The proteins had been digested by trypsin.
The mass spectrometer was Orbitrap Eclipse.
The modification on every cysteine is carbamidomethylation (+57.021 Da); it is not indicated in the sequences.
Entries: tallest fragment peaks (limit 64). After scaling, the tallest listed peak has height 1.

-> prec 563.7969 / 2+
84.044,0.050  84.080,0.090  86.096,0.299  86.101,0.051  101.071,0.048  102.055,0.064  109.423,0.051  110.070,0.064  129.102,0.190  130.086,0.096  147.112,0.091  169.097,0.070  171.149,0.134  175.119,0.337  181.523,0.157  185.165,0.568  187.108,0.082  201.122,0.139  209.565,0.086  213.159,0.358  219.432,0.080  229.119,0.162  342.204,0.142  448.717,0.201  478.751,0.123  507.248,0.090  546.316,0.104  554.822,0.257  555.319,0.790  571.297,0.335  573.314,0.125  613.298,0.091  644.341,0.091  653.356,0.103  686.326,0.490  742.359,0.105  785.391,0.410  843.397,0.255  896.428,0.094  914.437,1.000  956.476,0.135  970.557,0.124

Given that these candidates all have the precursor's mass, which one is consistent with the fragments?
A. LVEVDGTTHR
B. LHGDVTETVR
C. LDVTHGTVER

A (LVEVDGTTHR). For the b and y ions, the match counts are 8 for A, 2 for B and 3 for C.

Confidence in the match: confident
Fragment annotation:
914.437,y8
185.165,a2
686.326,y6
785.391,y7
213.159,b2
175.119,y1
571.297,y5
86.096,imm. L/I
448.717,y8-H2O++
229.119,internal-VE
342.204,b3
201.122,internal-VE-CO
896.428,y8-H2O
507.248,y9++
102.055,imm. E
110.070,imm. H
84.044,imm. E-H2O